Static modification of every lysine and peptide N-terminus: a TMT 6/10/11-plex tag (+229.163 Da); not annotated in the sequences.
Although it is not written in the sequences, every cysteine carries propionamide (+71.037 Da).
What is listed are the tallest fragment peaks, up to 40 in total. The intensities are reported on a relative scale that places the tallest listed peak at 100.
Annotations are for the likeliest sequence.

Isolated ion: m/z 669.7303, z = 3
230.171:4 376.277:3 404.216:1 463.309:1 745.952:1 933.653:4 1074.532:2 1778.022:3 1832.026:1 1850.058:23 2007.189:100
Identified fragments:
376.277 y1 +K
463.309 y2 +S
933.653 y4 +KL
745.952 y9++
404.216 b1 +C
1074.532 b7
2007.189 prec
230.171 tag ion
Proposed peptides:
* CIEEAIDKLSK - high, 90%
Elemental formula: C80[13C]12H158N17[15N]3O26S
Monoisotopic mass: 2006.1690 Da
Matched intensity: 81%
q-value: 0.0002
Measured neutral mass: 2006.169 Da
Residues the ladder does not order: E3-D7, K8-L9

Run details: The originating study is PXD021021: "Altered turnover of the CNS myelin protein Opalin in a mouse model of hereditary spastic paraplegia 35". The sample derives from Mus musculus. Conditions of this sample: material: brain myelin; mixed conditions: wild type and FA2H knockout at 6, 13 and 17 months. Cleaved with trypsin. Spectrometer: LTQ Orbitrap Velos. The software merged each recognised isotope cluster into one peak at charge 1.